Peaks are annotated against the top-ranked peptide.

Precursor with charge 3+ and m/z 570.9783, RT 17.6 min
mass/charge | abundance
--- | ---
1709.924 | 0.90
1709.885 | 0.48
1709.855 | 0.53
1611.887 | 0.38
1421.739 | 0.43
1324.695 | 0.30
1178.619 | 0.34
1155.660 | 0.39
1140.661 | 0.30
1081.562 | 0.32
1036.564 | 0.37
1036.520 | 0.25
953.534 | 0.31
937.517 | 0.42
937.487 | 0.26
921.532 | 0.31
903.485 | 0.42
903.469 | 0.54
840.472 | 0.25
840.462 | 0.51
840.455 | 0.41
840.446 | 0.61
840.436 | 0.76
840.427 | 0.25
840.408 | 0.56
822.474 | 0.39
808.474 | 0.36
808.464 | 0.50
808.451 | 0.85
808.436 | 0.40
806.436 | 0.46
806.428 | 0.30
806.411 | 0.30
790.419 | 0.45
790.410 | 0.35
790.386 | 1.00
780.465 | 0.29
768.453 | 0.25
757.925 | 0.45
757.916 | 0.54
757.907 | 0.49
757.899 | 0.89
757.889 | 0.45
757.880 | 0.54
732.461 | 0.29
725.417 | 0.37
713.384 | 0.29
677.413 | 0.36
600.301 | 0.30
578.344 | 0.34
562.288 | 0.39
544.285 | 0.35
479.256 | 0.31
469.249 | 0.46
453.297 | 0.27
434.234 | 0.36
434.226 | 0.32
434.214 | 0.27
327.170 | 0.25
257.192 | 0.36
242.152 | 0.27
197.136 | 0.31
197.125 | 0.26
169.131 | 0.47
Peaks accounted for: {"y7": 790.386, "b7": 808.451, "y13^2": 757.907, "a2": 169.131, "b7-H2O": 790.419, "y8": 903.485, "y5": 562.288, "y14": 1611.887, "b9": 1036.564, "internal-PRNLMI": 725.417, "b6": 677.413, "y5-H2O": 544.285, "internal-PPRNL": 578.344, "y4": 434.226, "b8": 921.532, "y14^2": 806.428, "a7": 780.465, "b2": 197.125}
Call: VPPRNLMIDIQKDTA
P(correct): 99%
Mods: none; Chemical formula: C74H127N21O23S; Calculated monoisotopic mass: 1709.9134 Da; Intensity explained: 29%; Cleavages seen: 8 of 14; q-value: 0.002; Observed mass: 1709.913 Da; Order not shown by the fragments: P3-L6, K12-A15

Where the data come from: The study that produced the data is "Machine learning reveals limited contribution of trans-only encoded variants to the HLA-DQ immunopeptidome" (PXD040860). The sample comes from Homo sapiens. Recorded for this sample: run type: fraction series; strain: IHW09013; material: HLA-homozygous B lymphoblastoid cells; medium: RPMI with 15% fetal bovine serum and sodium pyruvate; extract: HLA-DQ-bound peptides (SPVL3 antibody affinity eluate); fraction: RP-HPLC fraction 21. The peptides were not produced by a protease digestion step. The peptides were measured on TripleTOF 5600.